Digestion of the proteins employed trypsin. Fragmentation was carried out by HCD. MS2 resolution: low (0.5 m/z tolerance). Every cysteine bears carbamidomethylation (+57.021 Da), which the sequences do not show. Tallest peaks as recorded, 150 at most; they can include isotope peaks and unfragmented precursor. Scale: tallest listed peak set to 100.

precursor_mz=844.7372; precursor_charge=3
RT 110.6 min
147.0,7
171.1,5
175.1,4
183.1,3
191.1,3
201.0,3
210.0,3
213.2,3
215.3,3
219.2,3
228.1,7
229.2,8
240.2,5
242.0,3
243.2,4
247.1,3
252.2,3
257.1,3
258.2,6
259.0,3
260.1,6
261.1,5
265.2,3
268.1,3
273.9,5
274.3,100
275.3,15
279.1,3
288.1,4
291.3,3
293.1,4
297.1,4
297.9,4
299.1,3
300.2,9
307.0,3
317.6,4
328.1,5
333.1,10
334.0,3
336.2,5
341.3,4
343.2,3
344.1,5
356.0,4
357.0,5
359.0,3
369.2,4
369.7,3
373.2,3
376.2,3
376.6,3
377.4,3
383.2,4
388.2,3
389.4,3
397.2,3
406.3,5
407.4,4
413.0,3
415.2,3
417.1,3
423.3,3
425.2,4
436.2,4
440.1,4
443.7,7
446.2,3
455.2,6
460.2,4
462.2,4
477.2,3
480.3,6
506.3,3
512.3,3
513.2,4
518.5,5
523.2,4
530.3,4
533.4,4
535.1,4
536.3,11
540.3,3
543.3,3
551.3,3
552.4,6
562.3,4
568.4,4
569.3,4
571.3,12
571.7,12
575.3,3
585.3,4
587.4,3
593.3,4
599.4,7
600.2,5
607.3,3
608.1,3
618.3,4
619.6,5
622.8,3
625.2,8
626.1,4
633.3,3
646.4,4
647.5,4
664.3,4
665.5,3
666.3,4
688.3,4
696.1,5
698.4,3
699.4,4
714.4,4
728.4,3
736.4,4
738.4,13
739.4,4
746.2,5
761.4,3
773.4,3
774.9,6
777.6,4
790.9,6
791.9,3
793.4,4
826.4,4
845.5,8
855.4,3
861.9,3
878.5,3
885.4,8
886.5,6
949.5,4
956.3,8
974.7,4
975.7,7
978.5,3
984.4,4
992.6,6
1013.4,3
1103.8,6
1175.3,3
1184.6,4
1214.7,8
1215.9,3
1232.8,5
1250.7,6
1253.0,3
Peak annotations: [(536.3, "y4"), (777.6, "y6"), (992.6, "y8"), (333.1, "b3"), (738.4, "b6"), (885.4, "b7"), (984.4, "b8"), (739.4, "b6 iso1")]
ID: CGDYELFVEAVEQNTLQEFLK
Match probability: 99%
Calculated mass: 2531.1890 Da | Precursor error: +0.3 ppm | Intensity explained: 8% | Cleavages seen: 7 of 20 | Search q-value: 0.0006 | Neutral mass: 2531.190 Da | Peptide ends: one end was not made by the enzyme | Order not fixed by the main ion series: C1-D3, Y4-L6, E9-Q13, N14-T15, L16-Q17, E18-K21